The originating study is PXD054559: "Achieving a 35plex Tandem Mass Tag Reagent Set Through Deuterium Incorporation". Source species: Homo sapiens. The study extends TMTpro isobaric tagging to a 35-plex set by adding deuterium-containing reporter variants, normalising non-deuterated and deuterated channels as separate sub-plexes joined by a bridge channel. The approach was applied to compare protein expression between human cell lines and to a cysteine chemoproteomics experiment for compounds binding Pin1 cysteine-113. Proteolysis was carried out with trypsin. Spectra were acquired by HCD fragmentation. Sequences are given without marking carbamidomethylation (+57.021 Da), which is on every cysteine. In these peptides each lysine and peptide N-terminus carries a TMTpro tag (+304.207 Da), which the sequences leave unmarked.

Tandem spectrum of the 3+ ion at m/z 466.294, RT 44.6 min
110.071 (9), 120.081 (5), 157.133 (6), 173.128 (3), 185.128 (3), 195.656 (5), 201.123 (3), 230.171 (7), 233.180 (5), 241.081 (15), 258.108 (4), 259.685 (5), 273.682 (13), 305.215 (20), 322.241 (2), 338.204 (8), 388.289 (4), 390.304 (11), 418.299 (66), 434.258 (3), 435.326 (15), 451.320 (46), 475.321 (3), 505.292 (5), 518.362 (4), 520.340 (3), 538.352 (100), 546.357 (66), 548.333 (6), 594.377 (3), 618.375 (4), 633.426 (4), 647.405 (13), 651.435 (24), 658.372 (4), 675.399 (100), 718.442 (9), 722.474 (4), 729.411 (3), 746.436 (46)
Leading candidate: LQEALSK [0.99]
Modified residues: only the fixed ones | Bond coverage: 6 of 6 | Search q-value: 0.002 | Protein match: Selenocysteine insertion sequence-binding protein 2-like (SECISBP2L, Q93073) | Protein positions: 472-478 | Taxon: Homo sapiens | Stretches of unproven order: none
Explained peaks:
110.071 9 ?
120.081 5 ?
157.133 6 AL-CO internal
173.128 3 LS-CO internal
185.128 3 AL internal
195.656 5 ?
201.123 3 LS internal
230.171 7 ?
233.180 5 ?
241.081 15 ?
258.108 4 QE internal
259.685 5 ?
273.682 13 ?
305.215 20 tag ion
322.241 2 ?
338.204 8 ?
388.289 4 ?
390.304 11 a1+
418.299 66 b1+
434.258 3 ?
435.326 15 ?
451.320 46 y1+
475.321 3 ?
505.292 5 ?
518.362 4 a2+
520.340 3 y2-H2O+
538.352 100 y2+
546.357 66 b2+
548.333 6 ?
594.377 3 ?
618.375 4 ?
633.426 4 y3-H2O+
647.405 13 a3+
651.435 24 y3+
658.372 4 b3-NH3+
675.399 100 b3+
718.442 9 a4+
722.474 4 y4+
729.411 3 b4-NH3+
746.436 46 b4+